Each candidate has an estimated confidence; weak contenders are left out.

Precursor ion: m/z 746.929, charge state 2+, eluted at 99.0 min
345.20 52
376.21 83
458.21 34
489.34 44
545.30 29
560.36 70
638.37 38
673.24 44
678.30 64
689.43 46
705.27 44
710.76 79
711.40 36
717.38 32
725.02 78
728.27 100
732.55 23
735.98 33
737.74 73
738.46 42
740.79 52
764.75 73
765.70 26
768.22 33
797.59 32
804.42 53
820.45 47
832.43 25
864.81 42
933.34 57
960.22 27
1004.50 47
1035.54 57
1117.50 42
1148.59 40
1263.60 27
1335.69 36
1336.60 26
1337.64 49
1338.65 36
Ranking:
1. (+229.16)-DLSQMEALK(+229.16), 0.99
PTMs: a TMT 6/10/11-plex tag on the N-terminus and a TMT 6/10/11-plex tag on K9; Chemical formula: C59[13C]8H115N13[15N]2O20S; Calculated monoisotopic mass: 1491.8373 Da; Share of listed intensity explained: 44%; Organism: Homo sapiens; Observed mass: 1491.843 Da; Stretches of unproven order: none
Peak labels:
345.20 → b1
376.21 → y1
458.21 → b2
489.34 → y2
545.30 → b3
560.36 → y3
673.24 → b4
689.43 → y4
737.74 → p-H2O(2+)
804.42 → b5
820.45 → y5
933.34 → b6
1004.50 → b7
1035.54 → y7
1117.50 → b8
1148.59 → y8

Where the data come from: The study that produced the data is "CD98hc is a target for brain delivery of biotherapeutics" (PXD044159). The sample was prepared from Homo sapiens. The peptides result from digestion with trypsin. The mass spectrometer used was Orbitrap Fusion, with CID as the fragmentation method. Fragments were measured at unit resolution, so match them within 0.5 m/z.